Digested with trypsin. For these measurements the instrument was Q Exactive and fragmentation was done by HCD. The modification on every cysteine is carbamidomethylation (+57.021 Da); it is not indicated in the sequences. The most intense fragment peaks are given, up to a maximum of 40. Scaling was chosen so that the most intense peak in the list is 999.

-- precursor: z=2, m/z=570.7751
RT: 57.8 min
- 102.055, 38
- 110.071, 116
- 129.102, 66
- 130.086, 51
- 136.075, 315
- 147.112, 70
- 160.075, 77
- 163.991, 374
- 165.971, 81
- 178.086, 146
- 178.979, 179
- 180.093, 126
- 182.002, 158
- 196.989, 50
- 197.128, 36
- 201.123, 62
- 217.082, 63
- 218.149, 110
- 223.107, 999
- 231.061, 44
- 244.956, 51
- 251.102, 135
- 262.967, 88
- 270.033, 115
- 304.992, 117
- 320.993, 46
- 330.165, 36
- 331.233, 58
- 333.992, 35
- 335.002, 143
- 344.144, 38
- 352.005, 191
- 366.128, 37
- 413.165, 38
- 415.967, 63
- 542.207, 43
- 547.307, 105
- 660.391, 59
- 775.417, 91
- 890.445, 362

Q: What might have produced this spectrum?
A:
1) SYDDLSEIAK [99%]

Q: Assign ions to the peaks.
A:
mz,ion
102.055,immonium E
129.102,y1-H2O
130.086,y1-NH3
136.075,immonium Y
147.112,y1
201.123,y2-NH3
217.082,internal SE
218.149,y2
223.107,a2
231.061,internal DD
251.102,b2
330.165,internal LSE
331.233,y3
344.144,internal DDL
366.128,b3
547.307,y5
660.391,y6
775.417,y7
890.445,y8

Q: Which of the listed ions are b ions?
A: b2 and b3.

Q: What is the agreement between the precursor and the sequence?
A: Theory gives m/z 570.7746; the error is then +0.9 ppm.

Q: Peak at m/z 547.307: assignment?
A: The ion at m/z 547.307 is y5, corresponding to the last 5 residues (SEIAK), charge 1+.

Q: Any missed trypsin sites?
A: Missed sites: 0.